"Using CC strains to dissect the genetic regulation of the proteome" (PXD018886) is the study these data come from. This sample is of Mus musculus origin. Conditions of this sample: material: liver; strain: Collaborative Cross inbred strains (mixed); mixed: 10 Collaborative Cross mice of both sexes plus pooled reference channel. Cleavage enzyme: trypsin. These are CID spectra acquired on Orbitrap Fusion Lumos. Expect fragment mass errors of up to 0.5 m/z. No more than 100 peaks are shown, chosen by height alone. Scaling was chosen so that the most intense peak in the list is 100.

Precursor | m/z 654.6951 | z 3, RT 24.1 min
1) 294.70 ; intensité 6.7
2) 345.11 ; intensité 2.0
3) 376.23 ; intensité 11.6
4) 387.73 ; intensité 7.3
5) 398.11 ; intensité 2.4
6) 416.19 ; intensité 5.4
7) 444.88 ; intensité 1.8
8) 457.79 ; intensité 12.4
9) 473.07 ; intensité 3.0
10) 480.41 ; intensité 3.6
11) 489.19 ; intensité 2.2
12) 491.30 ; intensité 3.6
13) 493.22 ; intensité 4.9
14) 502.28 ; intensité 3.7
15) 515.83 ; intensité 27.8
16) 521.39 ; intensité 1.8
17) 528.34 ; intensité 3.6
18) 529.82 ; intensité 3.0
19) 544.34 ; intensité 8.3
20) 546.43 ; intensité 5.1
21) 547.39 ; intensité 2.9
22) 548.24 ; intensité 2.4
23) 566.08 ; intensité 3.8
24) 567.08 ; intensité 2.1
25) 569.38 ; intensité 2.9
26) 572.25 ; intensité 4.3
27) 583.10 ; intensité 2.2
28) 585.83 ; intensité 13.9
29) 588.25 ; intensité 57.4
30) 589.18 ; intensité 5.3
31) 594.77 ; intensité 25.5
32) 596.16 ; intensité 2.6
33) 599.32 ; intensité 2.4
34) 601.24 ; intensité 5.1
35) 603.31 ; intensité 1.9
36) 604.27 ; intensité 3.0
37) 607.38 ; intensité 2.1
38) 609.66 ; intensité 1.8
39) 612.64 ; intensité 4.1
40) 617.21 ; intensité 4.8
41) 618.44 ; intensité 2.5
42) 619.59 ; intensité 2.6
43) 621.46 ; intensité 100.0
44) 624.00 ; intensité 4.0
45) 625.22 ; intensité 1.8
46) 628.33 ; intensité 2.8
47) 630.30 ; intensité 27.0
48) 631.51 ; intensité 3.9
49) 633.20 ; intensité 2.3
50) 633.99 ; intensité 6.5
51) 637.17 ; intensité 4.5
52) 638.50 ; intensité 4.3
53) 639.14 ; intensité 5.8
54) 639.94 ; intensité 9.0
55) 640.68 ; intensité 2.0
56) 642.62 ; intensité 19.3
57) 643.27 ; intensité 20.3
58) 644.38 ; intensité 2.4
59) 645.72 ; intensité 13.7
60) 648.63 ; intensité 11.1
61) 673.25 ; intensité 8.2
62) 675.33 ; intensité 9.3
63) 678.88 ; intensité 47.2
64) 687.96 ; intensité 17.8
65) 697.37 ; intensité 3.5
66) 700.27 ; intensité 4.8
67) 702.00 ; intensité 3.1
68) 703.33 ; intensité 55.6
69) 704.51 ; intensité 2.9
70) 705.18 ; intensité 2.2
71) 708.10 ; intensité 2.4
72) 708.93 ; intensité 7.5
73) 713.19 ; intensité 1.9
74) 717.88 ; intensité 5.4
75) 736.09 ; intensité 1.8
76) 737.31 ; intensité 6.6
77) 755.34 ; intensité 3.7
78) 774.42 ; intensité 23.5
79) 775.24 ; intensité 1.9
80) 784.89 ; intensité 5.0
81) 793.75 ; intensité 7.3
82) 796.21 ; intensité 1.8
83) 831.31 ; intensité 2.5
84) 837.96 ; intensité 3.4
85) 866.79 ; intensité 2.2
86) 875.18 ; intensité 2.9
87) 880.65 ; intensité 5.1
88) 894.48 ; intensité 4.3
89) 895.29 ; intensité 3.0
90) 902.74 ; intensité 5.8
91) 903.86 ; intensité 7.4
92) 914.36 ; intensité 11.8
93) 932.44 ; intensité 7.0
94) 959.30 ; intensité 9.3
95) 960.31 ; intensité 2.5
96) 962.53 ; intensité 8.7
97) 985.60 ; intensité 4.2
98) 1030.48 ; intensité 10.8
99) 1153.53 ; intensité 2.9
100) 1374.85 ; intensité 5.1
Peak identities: {"376.23": "y1", "491.30": "y2", "502.28": "y8++", "515.83": "b9++", "528.34": "b4", "544.34": "b10++", "585.83": "b11-H2O++ or y10-H2O++", "588.25": "y3", "589.18": "y3 isotope", "594.77": "y10++ or b11++", "621.46": "b12-H2O++", "630.30": "b12++", "648.63": "parent-H2O+++", "675.33": "b5", "678.88": "b13-H2O++", "687.96": "b13++", "703.33": "y4", "704.51": "y4 isotope", "717.88": "y12++", "774.42": "b6 or y5", "914.36": "y7-H2O", "932.44": "y7", "1030.48": "b9"}
Proposed sequence: (+229.16)-GAGLFVGQAGTADPDK(+229.16)
Confidence in the match: 0.99
Modifications: a TMT 6/10/11-plex tag on the N-terminus and a TMT 6/10/11-plex tag on K16 | Molecular formula: C81[13C]8H142N20[15N]2O27 | Theoretical neutral mass: 1961.0624 Da | Intensity explained: 58% | Bonds covered: 9 of 15 | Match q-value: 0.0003 | From protein: Collagen alpha-1(XVIII) chain (Col18a1, P39061) | Location: 651-666 | Taxon: Mus musculus | Order not shown by the fragments: G1-L4, V6-Q8, T11-A12